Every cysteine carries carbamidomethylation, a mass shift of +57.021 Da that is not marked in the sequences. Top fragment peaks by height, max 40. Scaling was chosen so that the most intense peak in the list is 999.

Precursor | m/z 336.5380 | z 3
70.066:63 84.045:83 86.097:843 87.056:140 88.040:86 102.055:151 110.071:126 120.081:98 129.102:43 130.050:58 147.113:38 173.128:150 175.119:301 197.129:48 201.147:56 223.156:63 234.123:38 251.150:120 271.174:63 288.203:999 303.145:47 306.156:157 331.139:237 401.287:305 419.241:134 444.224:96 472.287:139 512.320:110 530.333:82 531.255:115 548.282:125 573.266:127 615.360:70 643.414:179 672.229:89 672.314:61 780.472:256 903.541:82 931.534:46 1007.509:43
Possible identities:
1) NLHIEILR (99%)
Elemental formula: C45H78N14O12 | Intensity explained: 64% | Cleavages seen: 6 of 7 | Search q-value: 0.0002
Peak annotations:
70.066 63 ?
84.045 83 E-H2O immonium
86.097 843 L/I immonium
87.056 140 a1
88.040 86 ?
102.055 151 E immonium
110.071 126 H immonium
120.081 98 ?
129.102 43 ?
130.050 58 ?
147.113 38 ?
173.128 150 ?
175.119 301 y1
197.129 48 ?
201.147 56 y3++
223.156 63 internal LH-CO
234.123 38 ?
251.150 120 internal LH
271.174 63 y2-NH3
288.203 999 y2
303.145 47 ?
306.156 157 ?
331.139 237 ?
401.287 305 y3
419.241 134 ?
444.224 96 ?
472.287 139 ?
512.320 110 y4-H2O
530.333 82 y4
531.255 115 ?
548.282 125 ?
573.266 127 ?
615.360 70 ?
643.414 179 y5
672.229 89 ?
672.314 61 ?
780.472 256 y6
903.541 82 ?
931.534 46 ?
1007.509 43 ?

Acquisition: Organism: Arabidopsis thaliana. Conditions of this sample: strain: Col-0; material: root; treatment: biotin 150 µM, 1 h; extract: streptavidin pull-down of biotinylated proteins. Proteolysis: trypsin. What were the spectra measured on? Q Exactive HF. Where isotope peaks gave a fragment's charge, it was converted to its singly charged m/z.